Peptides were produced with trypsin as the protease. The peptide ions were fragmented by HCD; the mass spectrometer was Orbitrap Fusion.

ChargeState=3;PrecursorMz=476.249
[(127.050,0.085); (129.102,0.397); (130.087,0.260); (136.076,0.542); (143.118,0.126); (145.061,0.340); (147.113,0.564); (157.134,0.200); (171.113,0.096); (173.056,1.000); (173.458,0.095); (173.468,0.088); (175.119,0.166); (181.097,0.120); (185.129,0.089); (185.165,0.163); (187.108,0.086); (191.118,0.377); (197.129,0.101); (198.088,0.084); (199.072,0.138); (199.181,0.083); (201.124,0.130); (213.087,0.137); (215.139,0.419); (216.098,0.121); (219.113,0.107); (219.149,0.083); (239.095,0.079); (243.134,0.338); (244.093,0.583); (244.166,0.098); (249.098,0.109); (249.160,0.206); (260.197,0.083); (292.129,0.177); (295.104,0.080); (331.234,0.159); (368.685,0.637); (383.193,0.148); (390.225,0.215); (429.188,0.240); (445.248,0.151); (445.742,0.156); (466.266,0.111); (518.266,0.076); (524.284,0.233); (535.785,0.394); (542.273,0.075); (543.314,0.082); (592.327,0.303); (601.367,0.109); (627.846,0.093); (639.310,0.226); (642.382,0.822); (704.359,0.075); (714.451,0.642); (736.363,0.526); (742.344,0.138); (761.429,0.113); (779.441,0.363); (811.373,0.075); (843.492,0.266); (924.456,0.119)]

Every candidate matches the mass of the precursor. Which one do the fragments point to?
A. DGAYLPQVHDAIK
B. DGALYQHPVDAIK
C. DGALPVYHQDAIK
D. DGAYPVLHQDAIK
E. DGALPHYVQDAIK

B, which is DGALYQHPVDAIK.

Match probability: 99%
Peak identities: y_1-H2O at 129.102, y_1-NH3 at 130.087, Imm-Y at 136.076, a_2 at 145.061, y_1 at 147.113, int(AL-CO) at 157.134, b_2 at 173.056, int(AL) at 185.129, int(PV) at 197.129, a_3 at 216.098, b_3 at 244.093, y_2 at 260.197, int(YQ) at 292.129, y_3 at 331.234, int(PVDA) at 383.193, y_7++ at 390.225, int(YQH) at 429.188, y_8-H2O++ at 445.248, y_8-NH3++ at 445.742, y_9++ at 535.785, int(LYQH) at 542.273, y_10++ at 592.327, y_11++ at 627.846, y_6 at 642.382, y_7-H2O at 761.429, y_7 at 779.441